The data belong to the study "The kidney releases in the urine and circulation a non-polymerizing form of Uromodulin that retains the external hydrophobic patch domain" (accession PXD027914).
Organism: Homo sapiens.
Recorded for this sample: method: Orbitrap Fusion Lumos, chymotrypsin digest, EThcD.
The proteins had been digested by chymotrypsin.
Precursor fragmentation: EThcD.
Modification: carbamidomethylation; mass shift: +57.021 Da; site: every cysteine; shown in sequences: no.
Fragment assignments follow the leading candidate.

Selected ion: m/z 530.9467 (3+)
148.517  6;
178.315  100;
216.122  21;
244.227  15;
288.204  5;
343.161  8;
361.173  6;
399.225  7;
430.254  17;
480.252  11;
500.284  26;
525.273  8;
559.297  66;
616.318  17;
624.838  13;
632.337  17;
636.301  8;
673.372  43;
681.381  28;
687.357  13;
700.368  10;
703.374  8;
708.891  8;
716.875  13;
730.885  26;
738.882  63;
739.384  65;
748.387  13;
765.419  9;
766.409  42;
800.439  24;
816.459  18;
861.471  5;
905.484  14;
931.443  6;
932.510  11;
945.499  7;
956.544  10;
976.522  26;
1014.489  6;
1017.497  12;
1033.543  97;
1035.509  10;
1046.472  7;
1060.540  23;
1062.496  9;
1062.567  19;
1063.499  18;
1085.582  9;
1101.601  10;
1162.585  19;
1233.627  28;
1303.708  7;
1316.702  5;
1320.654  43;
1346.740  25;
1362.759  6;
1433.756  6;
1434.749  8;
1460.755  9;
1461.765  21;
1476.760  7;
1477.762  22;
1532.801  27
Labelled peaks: 288.20 = y2, 343.16 = b3, 430.25 = z4, 480.25 = b8^2, 525.27 = precursor-NH3^3, 559.30 = z5, 616.32 = z6, 624.84 = y11^2, 632.34 = y6, 636.30 = c5, 673.37 = z12^2, 681.38 = y12^2, 687.36 = z7, 703.37 = y7, 730.89 = z13^2, 800.44 = z8, 816.46 = y8, 905.48 = c7, 956.54 = z9, 976.52 = c8, 1033.54 = c9, 1085.58 = z10, 1101.60 = y10, 1162.59 = c10, 1233.63 = c11, 1320.65 = c12, 1346.74 = z12+H, 1460.76 = z13, 1461.77 = z13+H
First choice: NDIFERIAGEASRL
Posterior probability: 0.99
Modified residues: none; Explained intensity: 51%; Cleavages seen: 12 of 13; Precursor neutral mass: 1589.818 Da; Order not fixed by the main ion series: R13-L14